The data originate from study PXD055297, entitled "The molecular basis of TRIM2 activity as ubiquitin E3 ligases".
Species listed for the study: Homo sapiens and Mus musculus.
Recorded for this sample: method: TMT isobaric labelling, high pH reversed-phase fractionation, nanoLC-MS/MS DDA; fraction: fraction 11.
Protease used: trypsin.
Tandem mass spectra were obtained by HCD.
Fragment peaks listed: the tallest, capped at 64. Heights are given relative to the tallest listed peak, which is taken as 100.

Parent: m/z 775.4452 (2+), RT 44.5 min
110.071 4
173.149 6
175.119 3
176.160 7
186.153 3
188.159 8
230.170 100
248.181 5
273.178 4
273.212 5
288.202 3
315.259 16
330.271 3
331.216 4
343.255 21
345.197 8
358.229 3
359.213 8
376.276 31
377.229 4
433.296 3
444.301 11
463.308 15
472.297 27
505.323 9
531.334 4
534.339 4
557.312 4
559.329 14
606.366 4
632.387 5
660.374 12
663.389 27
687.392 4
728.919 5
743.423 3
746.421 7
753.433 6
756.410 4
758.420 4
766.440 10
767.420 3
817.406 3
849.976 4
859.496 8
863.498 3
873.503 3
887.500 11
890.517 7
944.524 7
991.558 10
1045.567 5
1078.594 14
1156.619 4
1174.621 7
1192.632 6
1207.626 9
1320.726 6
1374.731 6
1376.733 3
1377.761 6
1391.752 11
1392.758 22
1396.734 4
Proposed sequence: (+229.16)-LESTNIGTEK(+229.16) (99%)
Mass error: -0.4 ppm
Cleavages seen: 8 of 9
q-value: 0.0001
Measured neutral mass: 1548.876 Da
Assigned peaks:
110.071 4 n/a
173.149 6 n/a
175.119 3 n/a
176.160 7 n/a
186.153 3 n/a
188.159 8 n/a
230.170 100 tag ion
248.181 5 n/a
273.178 4 n/a
273.212 5 n/a
288.202 3 n/a
315.259 16 a1
330.271 3 n/a
331.216 4 n/a
343.255 21 b1
345.197 8 n/a
358.229 3 n/a
359.213 8 n/a
376.276 31 y1
377.229 4 n/a
433.296 3 n/a
444.301 11 a2
463.308 15 n/a
472.297 27 b2
505.323 9 y2
531.334 4 a3
534.339 4 n/a
557.312 4 n/a
559.329 14 b3
606.366 4 y3
632.387 5 n/a
660.374 12 b4
663.389 27 y4
687.392 4 n/a
728.919 5 n/a
743.423 3 n/a
746.421 7 n/a
753.433 6 n/a
756.410 4 b5-H2O
758.420 4 n/a
766.440 10 precursor-H2O 2+
767.420 3 n/a
817.406 3 n/a
849.976 4 n/a
859.496 8 n/a
863.498 3 n/a
873.503 3 n/a
887.500 11 b6
890.517 7 y6
944.524 7 b7
991.558 10 y7
1045.567 5 b8
1078.594 14 y8
1156.619 4 b9-H2O
1174.621 7 b9
1192.632 6 n/a
1207.626 9 y9
1320.726 6 n/a
1374.731 6 n/a
1376.733 3 n/a
1377.761 6 n/a
1391.752 11 n/a
1392.758 22 n/a
1396.734 4 n/a